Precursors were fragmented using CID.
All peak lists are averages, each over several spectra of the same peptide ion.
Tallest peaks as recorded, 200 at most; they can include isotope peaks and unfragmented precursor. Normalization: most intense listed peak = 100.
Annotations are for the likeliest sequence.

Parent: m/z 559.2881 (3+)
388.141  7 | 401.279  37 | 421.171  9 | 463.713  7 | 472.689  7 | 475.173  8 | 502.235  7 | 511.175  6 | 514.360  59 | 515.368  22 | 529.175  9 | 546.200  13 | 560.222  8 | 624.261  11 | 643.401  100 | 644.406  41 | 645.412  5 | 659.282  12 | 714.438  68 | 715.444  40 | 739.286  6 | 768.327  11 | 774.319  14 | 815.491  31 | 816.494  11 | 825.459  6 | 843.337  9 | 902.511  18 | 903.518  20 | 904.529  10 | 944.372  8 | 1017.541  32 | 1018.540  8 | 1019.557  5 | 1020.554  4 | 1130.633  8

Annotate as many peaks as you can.
y3+ +LLR 401.28 | y4+ +L 514.36 | y5+ +E 643.40 | y6+ +A 714.44 | y7+ +T 815.49 | y8+ +S 902.51 | y9+ +D 1017.54 | y10+ +L 1130.63 | b6+ 546.20 | b7+ +L 659.28 | b8+ +D 774.32 | b6-NH3+ 529.18 | b9-H2O+ 843.34 | b10-H2O+ 944.37 | int DSAN 388.14 | y4+ iso1 515.37 | y5+ iso1 644.41 | y5+ iso2 645.41 | y6+ iso1 715.44 | y7+ iso1 816.49 | y8+ iso1 903.52 | y8+ iso2 904.53 | y9+ iso1 1018.54 | y9+ iso2 1019.56 | y9+ iso3 1020.55

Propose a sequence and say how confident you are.
ASDSANLDSTAELLLR
Confidence in the match: firm

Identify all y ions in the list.
y3, y4, y5, y6, y7, y8, y9 and y10.

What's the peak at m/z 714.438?
The peak at m/z 714.438 belongs to y6+, i.e. the last 6 residues (AELLLR), charge 1+.

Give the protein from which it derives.
Ferredoxin-dependent glutamate synthase, chloroplastic (GLSF, P23225), residues 369 to 384.

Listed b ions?
b6, b7 and b8.